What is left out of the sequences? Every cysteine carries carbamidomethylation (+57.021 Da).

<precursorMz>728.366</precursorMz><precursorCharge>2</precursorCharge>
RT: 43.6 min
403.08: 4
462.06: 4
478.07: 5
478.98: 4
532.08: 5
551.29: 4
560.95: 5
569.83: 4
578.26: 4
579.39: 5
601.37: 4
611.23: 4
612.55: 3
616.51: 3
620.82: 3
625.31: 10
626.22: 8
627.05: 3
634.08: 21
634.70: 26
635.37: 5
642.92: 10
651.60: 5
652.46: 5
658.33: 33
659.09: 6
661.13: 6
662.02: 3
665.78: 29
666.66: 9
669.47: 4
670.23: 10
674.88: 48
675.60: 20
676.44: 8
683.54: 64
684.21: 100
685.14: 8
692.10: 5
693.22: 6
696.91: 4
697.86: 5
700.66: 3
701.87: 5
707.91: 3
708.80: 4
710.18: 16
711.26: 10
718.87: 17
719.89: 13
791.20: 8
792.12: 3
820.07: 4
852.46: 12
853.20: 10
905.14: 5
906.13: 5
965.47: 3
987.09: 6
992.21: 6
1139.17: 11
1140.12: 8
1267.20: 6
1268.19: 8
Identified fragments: 403.08 -> b3 | 532.08 -> b4 | 791.20 -> b7 | 905.14 -> b8 | 992.21 -> b9 | 1139.17 -> b10 | 634.08 -> b11^2 | 684.21 -> b12^2 | 820.07 -> y8-NH3 | 674.88 -> b12-H2O^2 | 692.10 -> a6 | 792.12 -> b7 13C | 1140.12 -> b10 13C
Best match: RFVESTANSFQVA
How sure: very strong
Other contenders: -
PTMs: none
Elemental formula: C64H98N18O21
Matched intensity: 33%
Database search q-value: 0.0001
Observed mass: 1454.717 Da
Order not shown by the fragments: R1-V3, S5-A7

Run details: Proteolysis: trypsin. For these spectra the fragmentation method was CID. Expect fragment mass errors of up to 0.5 m/z.